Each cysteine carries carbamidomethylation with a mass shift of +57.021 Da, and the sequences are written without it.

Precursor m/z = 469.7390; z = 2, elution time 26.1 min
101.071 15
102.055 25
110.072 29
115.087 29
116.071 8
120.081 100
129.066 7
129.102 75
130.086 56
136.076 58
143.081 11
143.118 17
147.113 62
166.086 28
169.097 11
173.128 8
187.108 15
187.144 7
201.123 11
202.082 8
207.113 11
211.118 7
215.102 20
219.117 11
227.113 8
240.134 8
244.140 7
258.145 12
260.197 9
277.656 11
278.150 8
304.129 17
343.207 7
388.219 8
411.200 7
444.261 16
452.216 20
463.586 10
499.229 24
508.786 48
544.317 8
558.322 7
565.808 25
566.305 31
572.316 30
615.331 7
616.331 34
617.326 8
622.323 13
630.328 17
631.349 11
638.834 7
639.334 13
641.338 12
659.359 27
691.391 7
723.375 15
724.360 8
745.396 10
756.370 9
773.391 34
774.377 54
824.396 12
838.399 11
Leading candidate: SRVTQSNF (confident)
Mods: none
Theoretical neutral mass: 937.4617 Da
Share of listed intensity explained: 27%
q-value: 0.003
What each peak is: 120.081: immonium F; 773.391: b(7); 572.316: b(5); 166.086: y(1); 659.359: b(6); 444.261: b(4); 101.071: immonium Q; 641.338: b(6)-H2O; 277.656: b(5)-H2O^2+; 631.349: a(6); 745.396: a(7); 756.370: b(7)-NH3; 227.113: b(2)-NH3; 544.317: a(5); 278.150: b(5)-NH3^2+; 343.207: b(3); 244.140: b(2)

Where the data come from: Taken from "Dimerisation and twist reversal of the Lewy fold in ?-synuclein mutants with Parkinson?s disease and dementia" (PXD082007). This sample is of Homo sapiens origin. Experimental condition: material: brain; extract: sarkosyl-insoluble fraction; method: label-free LC-MS/MS, Q Exactive Plus. Enzyme used for proteolysis: trypsin. Fragment ions were generated by HCD.